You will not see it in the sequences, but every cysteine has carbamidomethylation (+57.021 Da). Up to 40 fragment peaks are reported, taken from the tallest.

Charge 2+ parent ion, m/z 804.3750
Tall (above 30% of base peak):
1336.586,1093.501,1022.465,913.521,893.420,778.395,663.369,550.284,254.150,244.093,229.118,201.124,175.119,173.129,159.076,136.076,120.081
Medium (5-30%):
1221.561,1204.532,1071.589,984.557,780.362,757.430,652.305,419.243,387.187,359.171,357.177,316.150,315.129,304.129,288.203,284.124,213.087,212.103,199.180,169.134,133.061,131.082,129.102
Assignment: ASLDQAEDDIMMLR
Confidence in the match: very high
Chemical formula: C65H110N18O25S2 | Calculated monoisotopic mass: 1606.7331 Da | Error: +1.5 ppm | Intensity explained: 69% | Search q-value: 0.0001 | Neutral mass: 1606.735 Da | Order not shown by the fragments: A1-S2
Interpreted peaks: 1093.50 y9 | 1022.47 y8 | 175.12 y1 | 893.42 y7 | 778.40 y6 | 663.37 y5 | 550.28 y4 | 254.15 b3-H2O | 1336.59 y11 | 244.09 int(DQ) | 159.08 b2 | 229.12 int(LD) | 173.13 int(SL-CO) | 201.12 int(SL) | 288.20 y2 | 1221.56 y10 | 387.19 b4 | 419.24 y3 | 316.15 int(SLD) | 1204.53 y10-NH3 | 131.08 a2 | 357.18 int(LDQ) | 315.13 int(DQA)

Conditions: Digested with trypsin. The mass spectrometer was Q Exactive.